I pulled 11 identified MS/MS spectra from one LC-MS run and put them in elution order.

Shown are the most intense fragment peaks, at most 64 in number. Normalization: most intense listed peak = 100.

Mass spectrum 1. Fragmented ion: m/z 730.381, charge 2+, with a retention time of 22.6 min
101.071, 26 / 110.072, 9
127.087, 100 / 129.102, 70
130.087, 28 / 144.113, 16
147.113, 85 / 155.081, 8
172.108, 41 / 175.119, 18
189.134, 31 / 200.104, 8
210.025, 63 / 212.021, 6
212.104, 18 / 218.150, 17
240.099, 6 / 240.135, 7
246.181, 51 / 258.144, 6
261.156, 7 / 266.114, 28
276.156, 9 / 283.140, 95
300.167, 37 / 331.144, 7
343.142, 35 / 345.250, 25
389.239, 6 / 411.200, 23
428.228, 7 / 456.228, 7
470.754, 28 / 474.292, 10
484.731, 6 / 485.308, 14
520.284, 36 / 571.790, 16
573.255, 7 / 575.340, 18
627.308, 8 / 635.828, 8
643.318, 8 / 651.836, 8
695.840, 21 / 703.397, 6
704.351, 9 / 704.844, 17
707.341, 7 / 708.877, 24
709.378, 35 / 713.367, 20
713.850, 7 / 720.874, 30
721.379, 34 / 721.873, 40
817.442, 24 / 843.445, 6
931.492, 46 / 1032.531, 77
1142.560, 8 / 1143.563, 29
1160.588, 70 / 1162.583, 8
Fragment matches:
y1 +K	147.113
y2 +V	246.181
y3 +V	345.250
y4 +E	474.292
y5 +T	575.340
y6 +Q	703.397
y7 +N	817.442
y8 +N	931.492
y9 +T	1032.531
y10 +Q	1160.588
b1 +(carb)-K	172.108
b2 +Q	300.167
b3 +Q	428.228
b5 +TN	643.318
y1-H2O	129.102
y1-NH3	130.087
y10-NH3	1143.563
y10-H2O++	571.790
y11-H2O++	635.828
b2-NH3	283.140
b3-NH3	411.200
b8-H2O++	484.731
a1	144.113
precursor-H2O++	721.379
precursor-NH3++	721.873
Q immonium	101.071
Rank 1: (carb)-KQQTNNQTEVVK
Posterior probability: 99%

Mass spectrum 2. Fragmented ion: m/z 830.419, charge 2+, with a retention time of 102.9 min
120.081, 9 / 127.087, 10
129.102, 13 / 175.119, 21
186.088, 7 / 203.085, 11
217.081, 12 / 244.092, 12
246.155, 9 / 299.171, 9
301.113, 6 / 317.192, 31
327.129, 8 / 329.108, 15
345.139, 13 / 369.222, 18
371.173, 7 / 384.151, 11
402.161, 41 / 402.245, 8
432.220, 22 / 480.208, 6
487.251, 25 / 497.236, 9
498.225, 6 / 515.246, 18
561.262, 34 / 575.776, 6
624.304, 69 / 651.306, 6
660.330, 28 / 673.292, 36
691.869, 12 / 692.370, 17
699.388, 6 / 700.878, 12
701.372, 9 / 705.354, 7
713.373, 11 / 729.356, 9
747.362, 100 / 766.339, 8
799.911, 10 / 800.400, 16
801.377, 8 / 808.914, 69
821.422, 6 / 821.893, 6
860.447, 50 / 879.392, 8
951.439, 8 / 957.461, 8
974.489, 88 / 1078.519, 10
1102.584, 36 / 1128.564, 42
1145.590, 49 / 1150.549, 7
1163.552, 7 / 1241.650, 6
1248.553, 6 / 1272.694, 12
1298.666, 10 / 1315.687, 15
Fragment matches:
y1 +R	175.119
y2 +A	246.155
y3 +A	317.192
y4 +D	432.220
y5 +E	561.262
y6 +V	660.330
y7 +S	747.362
y8 +L	860.447
y9 +N	974.489
y10 +K(carb)	1145.590
y12 +GI	1315.687
b2 +TD	217.081
b3 +Q	345.139
b4 +G	402.161
b5 +I	515.246
y7-H2O	729.356
y9-NH3	957.461
y10-NH3	1128.564
y11-NH3	1241.650
y12-NH3	1298.666
y13-H2O++	713.373
b3-H2O	327.129
b4-H2O	384.151
b5-H2O	497.236
a5	487.251
int QG	186.088
int DQ	244.092
int QGI	299.171
int DQG	301.113
Rank 1: TDQGIK(carb)NLSVEDAAR
Posterior probability: 99%

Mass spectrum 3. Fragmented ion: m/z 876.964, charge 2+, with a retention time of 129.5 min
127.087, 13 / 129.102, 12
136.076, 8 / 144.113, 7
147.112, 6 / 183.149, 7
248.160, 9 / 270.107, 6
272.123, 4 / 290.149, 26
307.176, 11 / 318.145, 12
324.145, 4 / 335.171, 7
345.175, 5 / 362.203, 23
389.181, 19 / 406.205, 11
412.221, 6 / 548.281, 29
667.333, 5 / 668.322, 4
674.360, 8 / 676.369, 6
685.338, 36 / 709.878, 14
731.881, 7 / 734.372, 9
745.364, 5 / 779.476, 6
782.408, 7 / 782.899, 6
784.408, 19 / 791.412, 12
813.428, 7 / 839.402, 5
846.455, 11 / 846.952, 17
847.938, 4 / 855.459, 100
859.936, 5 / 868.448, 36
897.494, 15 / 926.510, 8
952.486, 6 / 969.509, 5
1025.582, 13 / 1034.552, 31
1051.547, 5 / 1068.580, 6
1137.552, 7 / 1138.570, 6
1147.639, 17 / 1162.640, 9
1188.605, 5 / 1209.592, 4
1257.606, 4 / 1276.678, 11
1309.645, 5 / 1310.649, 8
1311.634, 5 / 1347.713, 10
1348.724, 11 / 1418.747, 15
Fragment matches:
y1 +K	147.112
y2 +T	248.160
y3 +N	362.203
y4 +W	548.281
y5 +H	685.338
y6 +V	784.408
y7 +L	897.494
y8 +H	1034.552
y9 +L	1147.639
y10 +E	1276.678
y11 +A	1347.713
y11++	674.360
y12 +A	1418.747
y12++	709.878
y13++ +Y	791.412
b2 +(carb)-KY	335.171
b3 +A	406.205
b8	969.509
b9 +V	1068.580
y1-H2O	129.102
y3-NH3	345.175
y5-H2O	667.333
y13-H2O++	782.408
y13-NH3++	782.899
b2-NH3	318.145
b3-NH3	389.181
b7-NH3	839.402
b8-NH3	952.486
b9-NH3	1051.547
b10-NH3	1188.605
a1	144.113
a2	307.176
precursor-NH3++	868.448
int AAE	272.123
int HW	324.145
Y immonium	136.076
y11 isotope	1348.724
Rank 1: (carb)-KYAAELHLVHWNTK
Posterior probability: 99%

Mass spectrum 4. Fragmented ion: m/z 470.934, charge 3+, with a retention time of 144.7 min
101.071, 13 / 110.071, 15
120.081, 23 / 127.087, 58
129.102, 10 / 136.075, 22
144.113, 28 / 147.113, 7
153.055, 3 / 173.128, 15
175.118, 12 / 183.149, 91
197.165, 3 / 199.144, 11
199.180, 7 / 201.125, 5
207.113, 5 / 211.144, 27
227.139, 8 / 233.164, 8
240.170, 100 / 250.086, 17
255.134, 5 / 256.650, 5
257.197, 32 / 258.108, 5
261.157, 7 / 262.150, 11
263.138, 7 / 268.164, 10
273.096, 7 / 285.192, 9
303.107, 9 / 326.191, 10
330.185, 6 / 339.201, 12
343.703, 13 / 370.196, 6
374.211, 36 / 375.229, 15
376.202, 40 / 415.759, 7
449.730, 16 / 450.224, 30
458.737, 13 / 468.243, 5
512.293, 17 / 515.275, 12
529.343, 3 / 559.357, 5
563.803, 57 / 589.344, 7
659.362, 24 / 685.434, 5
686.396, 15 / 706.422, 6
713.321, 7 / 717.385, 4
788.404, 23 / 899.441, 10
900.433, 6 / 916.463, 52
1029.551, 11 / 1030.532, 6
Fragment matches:
y1 +R	175.118
y2 +S	262.150
y4 +HL	512.293
y4++	256.650
y5 +F	659.362
y5++	330.185
y6 +E	788.404
y7 +Q	916.463
y7++	458.737
y8 +I	1029.551
y8++	515.275
y9++ +P	563.803
y9+++	376.202
b2 +(carb)-KL	285.192
y7-NH3	899.441
y7-H2O++	449.730
y7-NH3++	450.224
b2-NH3	268.164
a1	144.113
a2	257.197
int LS-CO	173.128
int LP-CO	183.149
int LS	201.125
int LP	211.144
int QE	258.108
int PIQ	339.201
int PIQE	468.243
Q immonium	101.071
H immonium	110.071
F immonium	120.081
Rank 1: (carb)-KLPIQEFHLSR
Posterior probability: 98%

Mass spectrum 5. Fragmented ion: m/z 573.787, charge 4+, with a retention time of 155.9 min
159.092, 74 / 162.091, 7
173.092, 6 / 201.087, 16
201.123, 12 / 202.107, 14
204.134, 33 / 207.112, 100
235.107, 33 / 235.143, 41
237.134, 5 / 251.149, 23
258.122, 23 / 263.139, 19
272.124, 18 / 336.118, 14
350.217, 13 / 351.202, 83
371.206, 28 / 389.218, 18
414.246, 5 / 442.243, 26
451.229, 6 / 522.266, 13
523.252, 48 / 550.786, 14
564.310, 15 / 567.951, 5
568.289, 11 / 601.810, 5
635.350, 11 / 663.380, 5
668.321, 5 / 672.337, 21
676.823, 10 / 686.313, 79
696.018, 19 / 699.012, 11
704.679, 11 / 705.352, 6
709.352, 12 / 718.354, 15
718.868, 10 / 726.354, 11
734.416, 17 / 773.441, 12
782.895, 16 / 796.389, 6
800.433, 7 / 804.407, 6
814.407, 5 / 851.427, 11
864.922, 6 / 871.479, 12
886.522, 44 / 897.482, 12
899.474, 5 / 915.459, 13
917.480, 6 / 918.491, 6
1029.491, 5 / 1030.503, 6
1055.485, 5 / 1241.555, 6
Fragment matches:
y2 +GK	204.134
y3 +F	351.202
y5 +GD	523.252
y6 +Y	686.313
y7 +K	814.407
y8 +T	915.459
y9 +N	1029.491
y11++ +HW	676.823
y12++ +V	726.354
y13++ +L	782.895
y13+++	522.266
y14++ +H	851.427
y14+++	567.951
y17+++ +AEL	672.337
y18+++ +A	696.018
y7-H2O	796.389
int AAE	272.124
int YGD	336.118
int HLV	350.217
int AELH	451.229
W immonium	159.092
y9 isotope	1030.503
Rank 1: (carb)-YAAELHLVHWNTKYGDFGK
Posterior probability: 99%

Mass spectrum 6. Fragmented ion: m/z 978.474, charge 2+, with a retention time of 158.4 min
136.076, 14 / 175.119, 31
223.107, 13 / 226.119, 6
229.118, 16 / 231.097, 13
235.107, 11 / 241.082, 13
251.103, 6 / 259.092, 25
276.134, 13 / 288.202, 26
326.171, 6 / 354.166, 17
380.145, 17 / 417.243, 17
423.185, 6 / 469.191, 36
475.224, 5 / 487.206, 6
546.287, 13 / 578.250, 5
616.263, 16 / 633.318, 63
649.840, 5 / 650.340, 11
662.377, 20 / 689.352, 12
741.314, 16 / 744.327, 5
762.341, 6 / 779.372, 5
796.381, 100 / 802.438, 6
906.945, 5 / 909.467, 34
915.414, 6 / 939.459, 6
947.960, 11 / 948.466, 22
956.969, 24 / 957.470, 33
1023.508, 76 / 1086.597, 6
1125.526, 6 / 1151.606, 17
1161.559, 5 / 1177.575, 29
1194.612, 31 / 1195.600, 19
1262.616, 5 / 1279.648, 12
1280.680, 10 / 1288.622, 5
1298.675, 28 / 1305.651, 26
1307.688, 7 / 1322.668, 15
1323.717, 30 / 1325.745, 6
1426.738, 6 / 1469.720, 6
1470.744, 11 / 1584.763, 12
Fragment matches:
y1 +R	175.119
y2 +L	288.202
y3 +E	417.243
y4 +E	546.287
y5 +S	633.318
y6 +Y	796.381
y7 +I	909.467
y8 +N	1023.508
y9 +K(carb)	1194.612
y10 +Q	1322.668
y12 +DF	1584.763
b2 +EE	259.092
b4 +LD	487.206
y9-NH3	1177.575
y10-NH3	1305.651
b2-H2O	241.082
b3-H2O	354.166
b4-H2O	469.191
b5-H2O	616.263
b7-H2O	915.414
a2	231.097
int YS-CO	223.107
int LD	229.118
int YS	251.103
int FQ	276.134
int YSE	380.145
Y immonium	136.076
Rank 1: EELDFQK(carb)NIYSEELR
Posterior probability: 99%

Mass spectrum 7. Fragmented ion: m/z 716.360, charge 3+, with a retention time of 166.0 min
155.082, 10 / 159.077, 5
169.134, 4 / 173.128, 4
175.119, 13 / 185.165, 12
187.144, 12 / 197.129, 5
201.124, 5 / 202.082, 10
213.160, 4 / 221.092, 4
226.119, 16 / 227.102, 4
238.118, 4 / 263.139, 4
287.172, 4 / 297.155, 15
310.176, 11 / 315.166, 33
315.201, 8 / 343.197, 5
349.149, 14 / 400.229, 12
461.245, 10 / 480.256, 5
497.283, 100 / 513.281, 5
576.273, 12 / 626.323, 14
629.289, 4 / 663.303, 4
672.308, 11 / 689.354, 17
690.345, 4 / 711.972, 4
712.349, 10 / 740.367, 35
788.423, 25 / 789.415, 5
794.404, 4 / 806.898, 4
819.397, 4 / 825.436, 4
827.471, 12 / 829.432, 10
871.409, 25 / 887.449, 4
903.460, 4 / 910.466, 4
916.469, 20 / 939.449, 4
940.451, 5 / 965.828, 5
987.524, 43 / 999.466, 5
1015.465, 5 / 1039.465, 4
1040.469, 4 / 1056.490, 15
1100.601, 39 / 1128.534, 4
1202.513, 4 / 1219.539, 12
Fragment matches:
y1 +R	175.119
y4 +PGA	400.229
y5 +P	497.283
y6 +E	626.323
y7 +N	740.367
y8 +M	871.409
y9 +Q	999.466
y10 +G	1056.490
y11 +Y	1219.539
b8	829.432
y5-NH3	480.256
y10-NH3	1039.465
y11-NH3	1202.513
a2	202.082
int PGA	226.119
int SKV	315.201
int YGQ	349.149
y10-NH3 isotope	1040.469
Rank 1: (carb)-DATSKVALVYGQMNEPPGAR
Posterior probability: 99%

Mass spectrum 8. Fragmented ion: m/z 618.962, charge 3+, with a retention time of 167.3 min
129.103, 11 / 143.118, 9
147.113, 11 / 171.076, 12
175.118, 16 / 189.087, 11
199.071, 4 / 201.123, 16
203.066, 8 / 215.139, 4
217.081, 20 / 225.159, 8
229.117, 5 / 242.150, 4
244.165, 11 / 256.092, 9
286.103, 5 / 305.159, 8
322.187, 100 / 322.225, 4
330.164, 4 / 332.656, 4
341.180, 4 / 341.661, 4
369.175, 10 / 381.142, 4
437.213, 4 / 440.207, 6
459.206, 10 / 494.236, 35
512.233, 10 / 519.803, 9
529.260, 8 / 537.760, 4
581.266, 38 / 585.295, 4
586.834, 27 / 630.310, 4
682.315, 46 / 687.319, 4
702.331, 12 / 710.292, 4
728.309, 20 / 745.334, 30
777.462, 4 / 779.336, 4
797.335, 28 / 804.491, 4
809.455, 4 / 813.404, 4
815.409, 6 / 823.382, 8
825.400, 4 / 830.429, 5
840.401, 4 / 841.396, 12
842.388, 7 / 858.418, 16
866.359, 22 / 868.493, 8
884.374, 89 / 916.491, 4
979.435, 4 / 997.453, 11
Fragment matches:
y1 +R	175.118
y2 +F	322.187
y3 +D	437.213
y4 +G	494.236
y5 +S	581.266
y6 +T	682.315
y6++	341.661
y7 +D	797.335
y8 +S	884.374
y9 +I	997.453
b2 +TD	217.081
b3 +L	330.164
b4 +E	459.206
b5 +K(carb)	630.310
b6 +D	745.334
b7 +I	858.418
y2-NH3	305.159
y6-H2O++	332.656
y7-H2O	779.336
y8-H2O	866.359
y9-H2O	979.435
b2-H2O	199.071
b6-NH3	728.309
b7-H2O	840.401
b7-NH3	841.396
a2	189.087
int IS	201.123
int SD	203.066
int DL	229.117
int DLEK(carb)	529.260
Rank 1: TDLEK(carb)DIISDTSGDFR
Posterior probability: 90%
Not ruled out: (carb)-TDLEKDIISDTSGDFR (prob. 5%)
The fragments leave the site open.

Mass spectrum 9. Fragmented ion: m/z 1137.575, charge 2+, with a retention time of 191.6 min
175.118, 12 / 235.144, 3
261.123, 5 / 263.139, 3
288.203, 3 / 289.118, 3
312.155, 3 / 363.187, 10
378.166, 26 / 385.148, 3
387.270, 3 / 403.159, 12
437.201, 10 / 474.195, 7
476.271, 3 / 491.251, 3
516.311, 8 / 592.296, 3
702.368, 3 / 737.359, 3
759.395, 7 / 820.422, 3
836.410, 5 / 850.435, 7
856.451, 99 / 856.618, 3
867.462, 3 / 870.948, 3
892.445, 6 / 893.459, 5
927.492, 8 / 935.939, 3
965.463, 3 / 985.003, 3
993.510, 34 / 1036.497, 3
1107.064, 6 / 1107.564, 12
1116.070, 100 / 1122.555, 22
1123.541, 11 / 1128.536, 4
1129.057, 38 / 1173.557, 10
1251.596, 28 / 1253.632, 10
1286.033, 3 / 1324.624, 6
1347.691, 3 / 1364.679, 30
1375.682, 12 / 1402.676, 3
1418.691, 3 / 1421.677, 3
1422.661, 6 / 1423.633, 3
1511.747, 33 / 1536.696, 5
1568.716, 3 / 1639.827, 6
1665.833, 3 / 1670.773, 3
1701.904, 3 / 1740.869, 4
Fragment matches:
y1 +R	175.118
y2 +L	288.203
y3 +V	387.270
y4 +E	516.311
y6 +GE	702.368
y7 +G	759.395
y8 +P	856.451
y9 +H	993.510
y10 +E	1122.555
y11 +E	1251.596
y12 +L	1364.679
y13 +F	1511.747
y14 +K	1639.827
y14++	820.422
y15 +T	1740.869
y15++	870.948
y16++ +L	927.492
y17++ +D	985.003
b11	1418.691
b3-H2O	403.159
b7-H2O	892.445
b16-NH3++	935.939
precursor-NH3++	1129.057
Rank 1: (carb)-VYDLTKFLEEHPGGEEVLR
Posterior probability: 99%

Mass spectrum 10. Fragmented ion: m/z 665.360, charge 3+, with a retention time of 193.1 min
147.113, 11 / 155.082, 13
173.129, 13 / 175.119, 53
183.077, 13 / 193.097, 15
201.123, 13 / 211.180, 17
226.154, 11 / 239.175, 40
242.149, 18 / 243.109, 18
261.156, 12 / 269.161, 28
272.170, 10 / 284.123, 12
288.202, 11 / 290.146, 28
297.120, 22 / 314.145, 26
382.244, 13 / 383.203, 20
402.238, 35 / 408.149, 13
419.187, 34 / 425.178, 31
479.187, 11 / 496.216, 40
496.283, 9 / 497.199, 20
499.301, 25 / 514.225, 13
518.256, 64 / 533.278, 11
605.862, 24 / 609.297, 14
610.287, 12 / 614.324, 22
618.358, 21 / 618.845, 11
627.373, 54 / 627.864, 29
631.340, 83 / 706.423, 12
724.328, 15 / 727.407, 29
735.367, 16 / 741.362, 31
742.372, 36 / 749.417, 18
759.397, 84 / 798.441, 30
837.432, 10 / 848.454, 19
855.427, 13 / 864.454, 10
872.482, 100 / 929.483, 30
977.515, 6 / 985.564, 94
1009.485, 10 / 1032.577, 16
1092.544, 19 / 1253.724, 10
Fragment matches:
y1 +R	175.119
y2 +D	290.146
y3 +E	419.187
y4 +V	518.256
y5 +L	631.340
y6 +Q	759.397
y7 +L	872.482
y8 +L	985.564
y10 +PK(carb)	1253.724
b5	514.225
y6-NH3	742.372
y10-H2O++	618.358
y10-NH3++	618.845
b2-H2O	183.077
b3-H2O	297.120
b4-H2O	425.178
b5-H2O	496.216
b5-NH3	497.199
b6-H2O	609.297
b6-NH3	610.287
b7-NH3	724.328
int LQ	242.149
int NQ	243.109
int PK(carb)	269.161
int ANQ	314.145
int PK(carb)L	382.244
int NPK(carb)	383.203
Rank 1: EANQAINPK(carb)LLQLVEDR
Posterior probability: 99%

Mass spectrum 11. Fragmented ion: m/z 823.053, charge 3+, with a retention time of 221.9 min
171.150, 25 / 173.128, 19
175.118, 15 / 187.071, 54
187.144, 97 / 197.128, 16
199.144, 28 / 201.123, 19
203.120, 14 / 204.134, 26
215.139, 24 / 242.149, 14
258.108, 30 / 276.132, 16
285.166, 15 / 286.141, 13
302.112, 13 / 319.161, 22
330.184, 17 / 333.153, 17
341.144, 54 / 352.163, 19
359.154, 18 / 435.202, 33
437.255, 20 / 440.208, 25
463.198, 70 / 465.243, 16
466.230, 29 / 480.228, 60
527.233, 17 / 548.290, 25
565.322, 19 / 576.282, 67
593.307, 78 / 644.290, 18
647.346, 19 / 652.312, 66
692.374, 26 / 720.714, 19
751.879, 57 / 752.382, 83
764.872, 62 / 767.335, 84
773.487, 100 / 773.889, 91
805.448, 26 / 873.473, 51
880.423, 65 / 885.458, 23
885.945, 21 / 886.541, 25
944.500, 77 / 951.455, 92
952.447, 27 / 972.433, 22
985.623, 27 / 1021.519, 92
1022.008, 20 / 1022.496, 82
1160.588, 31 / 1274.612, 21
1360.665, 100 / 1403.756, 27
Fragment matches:
y2 +GK	204.134
y3 +D	319.161
y4 +F	466.230
y5 +W	652.312
y6 +D	767.335
y7 +I	880.423
y8 +A	951.455
y9 +A	1022.496
b2 +GE	187.071
b3 +A	258.108
b4 +T	359.154
y14-NH3++	764.872
b4-H2O	341.144
b5-H2O	440.208
Rank 1: GEATVSFDDPPSAK(carb)AAIDWFDGK
Posterior probability: 99%

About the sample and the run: Organism: Homo sapiens. The sample: strain: LoVo. Proteolysis: trypsin. Ion dissociation was performed by HCD.